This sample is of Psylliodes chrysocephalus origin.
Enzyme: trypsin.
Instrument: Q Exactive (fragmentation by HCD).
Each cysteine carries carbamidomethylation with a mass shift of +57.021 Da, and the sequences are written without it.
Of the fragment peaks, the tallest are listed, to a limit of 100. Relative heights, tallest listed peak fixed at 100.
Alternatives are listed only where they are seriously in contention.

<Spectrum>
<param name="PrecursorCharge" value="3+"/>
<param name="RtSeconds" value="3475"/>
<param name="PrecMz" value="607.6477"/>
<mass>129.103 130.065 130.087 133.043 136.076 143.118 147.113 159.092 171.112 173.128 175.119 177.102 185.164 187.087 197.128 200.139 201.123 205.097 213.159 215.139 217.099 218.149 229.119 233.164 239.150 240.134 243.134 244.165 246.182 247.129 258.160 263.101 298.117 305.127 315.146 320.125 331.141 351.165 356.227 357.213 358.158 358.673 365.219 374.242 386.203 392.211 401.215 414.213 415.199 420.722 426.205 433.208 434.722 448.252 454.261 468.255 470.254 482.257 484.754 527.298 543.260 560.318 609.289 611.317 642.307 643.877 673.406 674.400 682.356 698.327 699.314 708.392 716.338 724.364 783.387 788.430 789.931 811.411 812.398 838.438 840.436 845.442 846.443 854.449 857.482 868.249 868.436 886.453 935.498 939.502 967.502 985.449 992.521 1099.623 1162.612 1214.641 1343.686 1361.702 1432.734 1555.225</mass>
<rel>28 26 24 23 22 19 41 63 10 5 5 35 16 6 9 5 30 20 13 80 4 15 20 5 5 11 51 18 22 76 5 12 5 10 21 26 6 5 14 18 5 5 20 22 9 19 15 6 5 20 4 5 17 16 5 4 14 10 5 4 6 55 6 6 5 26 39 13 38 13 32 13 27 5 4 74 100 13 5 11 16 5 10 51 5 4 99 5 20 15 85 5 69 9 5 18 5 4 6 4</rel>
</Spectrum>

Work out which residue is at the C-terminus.
K, that is, lysine.

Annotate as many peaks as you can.
868.44 → b8-H2O
788.43 → y6
992.52 → y8
159.09 → imm W
560.32 → y4
147.11 → y1
673.41 → y5
699.31 → b6-NH3
129.10 → y1-H2O
716.34 → b6
320.13 → int. GFD
130.09 → y1-NH3
133.04 → imm C(cam)
374.24 → y3
246.18 → y2
935.50 → y7
357.21 → y3-NH3
434.72 → b8-H2O^2
356.23 → y3-H2O
811.41 → b7-H2O
698.33 → b6-H2O
240.13 → b2-NH3
838.44 → y14-NH3^2
482.26 → b4-NH3
386.20 → b3
331.14 → int. ICG
414.21 → int. WQV
543.26 → int. DLWQ
886.45 → b8
724.36 → b12^2
1162.61 → y10
415.20 → int. DLW
433.21 → int. LGFD
358.67 → b6^2
812.40 → b7-NH3
239.15 → b2-H2O
468.26 → y7^2
527.30 → int. LWQV

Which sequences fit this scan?
QKEICGLGFDLWQVK
Assignment confidence: 99%